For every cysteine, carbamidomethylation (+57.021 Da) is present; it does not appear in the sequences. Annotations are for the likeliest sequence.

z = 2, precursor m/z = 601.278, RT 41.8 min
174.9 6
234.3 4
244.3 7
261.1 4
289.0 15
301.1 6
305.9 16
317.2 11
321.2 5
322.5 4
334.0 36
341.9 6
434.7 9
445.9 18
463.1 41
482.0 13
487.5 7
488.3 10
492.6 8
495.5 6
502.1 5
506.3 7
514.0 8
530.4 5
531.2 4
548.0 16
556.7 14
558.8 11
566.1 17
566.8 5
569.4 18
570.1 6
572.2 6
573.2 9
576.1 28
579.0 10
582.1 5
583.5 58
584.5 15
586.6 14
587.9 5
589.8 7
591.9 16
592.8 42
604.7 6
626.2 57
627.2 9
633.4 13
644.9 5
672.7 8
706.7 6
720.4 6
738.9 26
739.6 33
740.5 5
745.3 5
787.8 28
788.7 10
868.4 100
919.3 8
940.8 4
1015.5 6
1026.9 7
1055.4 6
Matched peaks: 174.9 (y_1), 305.9 (a_2), 334.0 (b_2), 434.7 (y_7^2), 463.1 (b_3), 482.0 (y_3), 569.4 (y_4), 576.1 (b_4), 626.2 (y_5), 627.2 (y_5+i), 633.4 (b_5), 720.4 (b_6), 739.6 (y_6), 740.5 (y_6+i), 868.4 (y_7), 1015.5 (y_8)
Putative peptide: WFEIGSCFR [0.99]
Modified residues: only the fixed ones; Elemental formula: C56H76N14O14S; Calculated monoisotopic mass: 1200.5386 Da; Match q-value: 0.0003; Protein: Histidine--tRNA ligase (Amuc_1397, B2UKU8); Residues: 103-111; Precursor neutral mass: 1200.541 Da; Order not fixed by the main ion series: C7-F8

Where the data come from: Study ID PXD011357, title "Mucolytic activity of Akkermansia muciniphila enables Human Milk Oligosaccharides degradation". Source species: Akkermansia muciniphila ATCC BAA-835. Experimental condition: strain: Muc T (ATCC BAA-835); material: cells; genotype: wild type; medium: basal medium with 0.5% purified mucin; time: 15 h. Proteins were cut into peptides with trypsin. Tandem mass spectra were obtained on LTQ Orbitrap by means of CID fragmentation. MS2 resolution: low (0.5 m/z tolerance).